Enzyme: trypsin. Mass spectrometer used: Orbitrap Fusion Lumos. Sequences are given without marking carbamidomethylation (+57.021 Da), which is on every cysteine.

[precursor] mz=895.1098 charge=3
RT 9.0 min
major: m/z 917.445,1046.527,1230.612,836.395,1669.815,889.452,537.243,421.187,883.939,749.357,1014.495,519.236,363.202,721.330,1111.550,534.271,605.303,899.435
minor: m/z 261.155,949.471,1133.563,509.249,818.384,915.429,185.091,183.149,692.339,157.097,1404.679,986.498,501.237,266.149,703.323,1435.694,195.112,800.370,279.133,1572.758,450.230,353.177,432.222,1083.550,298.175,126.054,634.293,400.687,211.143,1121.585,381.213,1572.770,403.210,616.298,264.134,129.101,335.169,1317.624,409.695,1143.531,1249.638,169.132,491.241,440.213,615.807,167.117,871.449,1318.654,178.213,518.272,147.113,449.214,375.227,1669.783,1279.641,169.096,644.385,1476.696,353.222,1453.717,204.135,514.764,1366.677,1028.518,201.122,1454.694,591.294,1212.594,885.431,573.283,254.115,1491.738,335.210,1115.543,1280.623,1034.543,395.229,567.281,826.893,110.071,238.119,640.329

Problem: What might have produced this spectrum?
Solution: GGPTSHPSPVPPPASSPSPLSGSALCGGK
Certainty: confident, 99%
Other possibilities: none

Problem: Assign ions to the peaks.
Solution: 110.071 H immonium | 129.101 y1-H2O | 147.113 y1 | 157.097 internal-PS-CO | 167.117 internal-PP-CO | 169.096 internal-PA | 183.149 internal-PL-CO | 185.091 internal-PS | 195.112 internal-PP | 201.122 internal-LS | 204.135 y2 | 211.143 internal-PL | 261.155 y3 | 266.149 internal-PPA | 298.175 internal-SPL | 363.202 internal-PPPA | 381.213 internal-PSPV | 395.229 internal-PSPL | 400.687 b9-H2O^2 | 409.695 b9^2 | 421.187 y4 | 440.213 internal-PPASS | 450.230 b10-H2O^2 | 509.249 a6 | 514.764 y11-H2O^2 | 519.236 b6-H2O | 534.271 y5 | 537.243 b6 | 567.281 y12^2 | 605.303 y6 | 615.807 y13^2 | 634.293 b7 | 640.329 b14^2 | 692.339 y7 | 703.323 b8-H2O | 721.330 b8 | 749.357 y8 | 800.370 b9-H2O | 818.384 b9 | 826.893 y18-NH3^2 | 836.395 y9 | 883.939 y19^2 | 889.452 a10 | 899.435 b10-H2O | 917.445 b10 | 949.471 y10 | 986.498 a11 | 1014.495 b11 | 1028.518 y11-H2O | 1046.527 y11 | 1083.550 a12 | 1111.550 b12 | 1115.543 y12-H2O | 1133.563 y12 | 1212.594 y13-H2O | 1230.612 y13 | 1279.641 b14 | 1317.624 y14 | 1366.677 b15 | 1404.679 y15 | 1435.694 b16-H2O | 1453.717 b16 | 1572.770 y17 | 1669.815 y18